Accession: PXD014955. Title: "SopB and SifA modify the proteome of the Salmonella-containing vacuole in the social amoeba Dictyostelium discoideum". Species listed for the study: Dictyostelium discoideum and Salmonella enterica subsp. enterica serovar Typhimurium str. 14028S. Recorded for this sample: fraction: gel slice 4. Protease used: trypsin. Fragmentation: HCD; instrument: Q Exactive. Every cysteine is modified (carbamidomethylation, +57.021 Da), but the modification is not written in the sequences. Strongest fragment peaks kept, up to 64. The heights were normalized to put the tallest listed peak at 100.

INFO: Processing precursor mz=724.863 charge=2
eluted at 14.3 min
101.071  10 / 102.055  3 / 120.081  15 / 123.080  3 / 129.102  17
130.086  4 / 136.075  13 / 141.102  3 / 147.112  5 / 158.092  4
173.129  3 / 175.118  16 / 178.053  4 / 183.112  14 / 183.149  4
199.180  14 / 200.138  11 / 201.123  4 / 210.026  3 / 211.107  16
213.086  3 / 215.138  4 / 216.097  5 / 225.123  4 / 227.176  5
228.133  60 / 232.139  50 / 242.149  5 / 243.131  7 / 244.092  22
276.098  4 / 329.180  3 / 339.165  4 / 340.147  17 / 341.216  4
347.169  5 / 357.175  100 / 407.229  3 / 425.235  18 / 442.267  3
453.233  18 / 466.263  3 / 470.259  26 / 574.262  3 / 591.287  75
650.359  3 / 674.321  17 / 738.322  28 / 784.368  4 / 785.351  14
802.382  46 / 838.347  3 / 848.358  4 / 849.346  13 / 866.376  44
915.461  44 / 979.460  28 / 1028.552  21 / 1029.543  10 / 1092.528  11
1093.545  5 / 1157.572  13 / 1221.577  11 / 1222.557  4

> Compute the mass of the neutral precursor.
1447.711 Da [(m/z − 1.00728) × 2].

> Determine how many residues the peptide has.
12 residues.

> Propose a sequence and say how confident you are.
  LNELIQM(+15.99)PFDGR, probability 99%

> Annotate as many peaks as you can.
- 175.118: y(1)
- 232.139: y(2)
- 347.169: y(3)
- 591.287: y(5)
- 738.322: y(6)
- 866.376: y(7)
- 979.460: y(8)
- 1221.577: y(10)
- 228.133: b(2)
- 357.175: b(3)
- 470.259: b(4)
- 158.092: y(1)-NH3
- 574.262: y(5)-NH3
- 674.321: y(6)-CH4SO
- 802.382: y(7)-CH4SO
- 849.346: y(7)-NH3
- 915.461: y(8)-CH4SO
- 1028.552: y(9)-CH4SO
- 211.107: b(2)-NH3
- 339.165: b(3)-H2O
- 340.147: b(3)-NH3
- 453.233: b(4)-NH3
- 200.138: a(2)
- 329.180: a(3)
- 442.267: a(4)
- 199.180: LI-CO internal
- 215.138: EL-CO internal
- 216.097: NE-CO internal
- 225.123: EL-H2O internal
- 227.176: LI internal
- 242.149: IQ internal
- 243.131: EL internal
- 244.092: NE internal
- 276.098: QM(+15.99) internal
- 101.071: immonium Q
- 102.055: immonium E
- 120.081: immonium F

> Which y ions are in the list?
y1, y2, y3, y5, y6, y7, y8 and y10.